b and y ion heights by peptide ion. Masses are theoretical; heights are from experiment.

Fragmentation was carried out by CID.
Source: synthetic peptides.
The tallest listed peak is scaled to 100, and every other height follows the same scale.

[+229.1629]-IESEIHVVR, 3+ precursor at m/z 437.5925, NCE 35
175.119	9	y1
255.661	93	y4 2+
274.187	23	y2
312.203	86	y5 2+
343.254	3	b1
373.256	88	y3
376.724	5	y6 2+
420.240	26	y7 2+
469.761	44	b6 2+
472.297	20	b2
484.762	2	y8 2+
510.315	73	y4
519.295	13	b7 2+
559.329	8	b3
568.829	5	b8 2+
623.399	8	y5
688.371	100	b4
801.456	46	b5

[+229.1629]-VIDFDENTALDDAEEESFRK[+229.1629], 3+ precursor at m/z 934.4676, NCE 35
329.239	12	b1
340.226	1	y3 2+
376.276	16	y1
383.742	9	y4 2+
442.323	13	b2
448.264	13	y5 2+
512.785	21	y6 2+
532.377	4	y2
557.350	56	b3
577.306	4	y7 2+
612.825	100	y8 2+
670.338	71	y9 2+
679.445	3	y3
704.418	7	b4
727.852	18	y10 2+
766.477	6	y4
784.394	15	y11 2+
819.445	54	b5
819.912	19	y12 2+
870.436	21	y13 2+
895.520	10	y5
927.458	1	y14 2+
948.488	7	b6
991.979	35	y15 2+
1024.562	3	y6
1049.492	15	y16 2+
1062.531	6	b7
1123.026	99	y17 2+
1153.605	7	y7
1163.578	12	b8
1180.540	13	y18 2+
1213.563	16	b19 2+
1224.642	9	y8
1234.615	6	b9
1237.082	47	y19 2+
1339.669	12	y9
1347.699	9	b10
1454.696	3	y10
1462.726	21	b11
1567.780	3	y11
1577.753	24	b12
1638.817	6	y12
1777.833	1	b14

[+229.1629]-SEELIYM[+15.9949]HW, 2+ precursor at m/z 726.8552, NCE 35
317.202	1	b1
342.156	42	y2
446.245	6	b2
489.191	11	y3
568.758	2	y8 2+
575.287	16	b3
624.810	73	b8 2+
652.255	26	y4
688.371	34	b4
765.339	6	y5
801.456	90	b5
878.423	8	y6
964.519	63	b6
1007.466	3	y7
1111.554	100	b7
1136.508	1	y8
1248.613	6	b8

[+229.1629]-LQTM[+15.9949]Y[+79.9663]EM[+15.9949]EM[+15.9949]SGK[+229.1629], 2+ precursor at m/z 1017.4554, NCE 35
343.254	65	b1
376.276	39	y1
433.297	53	y2
471.313	100	b2
472.225	10	y6 2+
520.329	68	y3
572.361	37	b3
658.261	3	y8 2+
667.365	72	y4
719.396	27	b4
796.407	28	y5
846.332	2	y11 2+
943.443	91	y6
962.426	45	b5
1072.485	21	y7
1091.468	48	b6
1238.504	17	b7
1315.515	15	y8
1367.546	47	b8
1462.550	15	y9
1514.582	23	b9
1563.598	39	y10
1601.614	6	b10
1658.635	11	b11
1691.656	4	y11

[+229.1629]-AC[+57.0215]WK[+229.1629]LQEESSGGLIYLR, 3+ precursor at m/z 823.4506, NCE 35
288.203	1	y2
301.207	5	b1
451.266	5	y3
461.238	5	b2
502.791	22	b4 2+
559.333	17	b5 2+
564.350	3	y4
623.363	41	b6 2+
647.317	3	b3
676.346	8	y12 2+
677.434	6	y5
687.884	47	b7 2+
732.888	1	y13 2+
734.456	13	y6
752.405	43	b8 2+
791.477	100	y7
795.921	14	b9 2+
839.437	7	b10 2+
867.948	3	b11 2+
878.509	9	y8
896.459	30	b12 2+
911.517	9	y14 2+
953.001	39	b13 2+
965.541	23	y9
1004.575	14	b4
1009.543	36	b14 2+
1084.572	21	y16 2+
1091.074	20	b15 2+
1094.584	17	y10
1117.659	3	b5
1147.616	14	b16 2+
1223.627	12	y11
1351.685	6	y12
1464.769	6	y13

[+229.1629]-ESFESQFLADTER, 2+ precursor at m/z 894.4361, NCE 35
304.162	2	y2
359.213	20	b1
405.209	74	y3
446.245	14	b2
520.236	10	y4
533.762	2	y9 2+
591.273	12	y5
593.313	18	b3
704.357	14	y6
722.356	52	b4
809.388	12	b5
851.426	18	y7
937.446	32	b6
979.484	6	y8
1066.516	53	y9
1084.515	39	b7
1195.559	18	y10
1197.599	38	b8
1268.636	25	b9
1342.627	16	y11
1383.663	100	b10
1429.659	40	y12
1484.711	5	b11
1613.753	22	b12

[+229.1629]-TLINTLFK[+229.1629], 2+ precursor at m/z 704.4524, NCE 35
331.218	30	b1
376.276	50	y1
426.263	7	y5 2+
444.302	48	b2
523.344	59	y2
539.347	4	y7 2+
557.386	100	b3
636.428	31	y3
671.429	31	b4
737.476	29	y4
772.477	25	b5
851.519	78	y5
885.561	30	b6
964.603	43	y6
1032.629	24	b7
1077.687	27	y7

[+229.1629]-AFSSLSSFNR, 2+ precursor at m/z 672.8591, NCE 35
289.162	4	y2
301.207	57	b1
436.230	10	y3
448.276	42	b2
449.225	7	y8 2+
522.759	20	y9 2+
523.262	22	y4
535.308	30	b3
610.294	31	y5
622.340	55	b4
723.378	19	y6
735.424	65	b5
810.410	38	y7
822.456	60	b6
897.442	81	y8
909.488	38	b7
1044.511	100	y9
1056.556	20	b8
1170.599	50	b9